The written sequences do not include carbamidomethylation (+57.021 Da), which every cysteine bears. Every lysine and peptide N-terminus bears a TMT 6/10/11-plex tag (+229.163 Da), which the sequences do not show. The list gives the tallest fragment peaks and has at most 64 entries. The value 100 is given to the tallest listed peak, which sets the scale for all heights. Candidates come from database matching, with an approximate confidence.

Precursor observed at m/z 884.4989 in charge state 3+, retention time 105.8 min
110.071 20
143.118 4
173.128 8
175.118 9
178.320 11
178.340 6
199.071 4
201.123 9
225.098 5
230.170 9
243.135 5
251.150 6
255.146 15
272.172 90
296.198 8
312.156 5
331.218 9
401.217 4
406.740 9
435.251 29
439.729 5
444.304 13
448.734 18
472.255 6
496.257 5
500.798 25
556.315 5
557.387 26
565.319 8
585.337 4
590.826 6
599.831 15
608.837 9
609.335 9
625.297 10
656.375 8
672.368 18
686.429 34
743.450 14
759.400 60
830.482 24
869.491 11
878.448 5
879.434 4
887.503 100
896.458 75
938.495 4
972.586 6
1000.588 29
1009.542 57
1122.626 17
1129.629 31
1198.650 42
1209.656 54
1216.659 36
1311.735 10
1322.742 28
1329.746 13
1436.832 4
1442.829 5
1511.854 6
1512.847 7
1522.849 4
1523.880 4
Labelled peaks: b7 887.503 | y2 272.172 | y8 896.458 | y7 759.400 | y9 1009.542 | y11 1209.656 | b10-H2O 1198.650 | b10 1216.659 | b4 686.429 | b9 1129.629 | b8 1000.588 | y12 1322.742 | b3 557.387 | b6 830.482 | H immonium 110.071 | y6 672.368 | y8^2 448.734 | y10 1122.626 | y2-NH3 255.146 | b5 743.450 | b2 444.304 | b11 1329.746 | b7-H2O 869.491 | b11-H2O 1311.735 | y1 175.118 | b1 331.218 | intact tag 230.170 | int SI 201.123 | int SI-CO 173.128 | b13-H2O isotope 1512.847 | a8 972.586 | y4 472.255 | int IH 251.150 | b13-H2O 1511.854 | b12 1442.829 | int HS 225.098 | y8-H2O 878.448 | int LE 243.135 | y8-H2O^2 439.729 | y14 1522.849 | y3 401.217 | y8-NH3 879.434 | y5 585.337
Top candidate: TLLEGSGLESIISIIHSSLAEPR [confident, 99%]
Chemical formula: C114[13C]4H200N29[15N]O38; Monoisotopic mass: 2650.4744 Da; Intensity explained: 83%; Bond coverage: 22 of 22; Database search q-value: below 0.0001; Protein: Fatty acid synthase (FASN, P49327); Protein positions: 2483-2505; Species: Homo sapiens; Measured neutral mass: 2650.475 Da

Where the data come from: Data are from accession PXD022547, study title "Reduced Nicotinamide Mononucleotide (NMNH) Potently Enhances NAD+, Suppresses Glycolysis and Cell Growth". The sample was sourced from Homo sapiens. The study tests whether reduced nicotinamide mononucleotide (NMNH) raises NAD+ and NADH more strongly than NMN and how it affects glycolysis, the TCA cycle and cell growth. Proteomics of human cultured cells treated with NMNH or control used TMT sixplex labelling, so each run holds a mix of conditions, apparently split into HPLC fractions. The digest was prepared with trypsin. How were the spectra acquired? On Orbitrap Fusion Lumos, using HCD.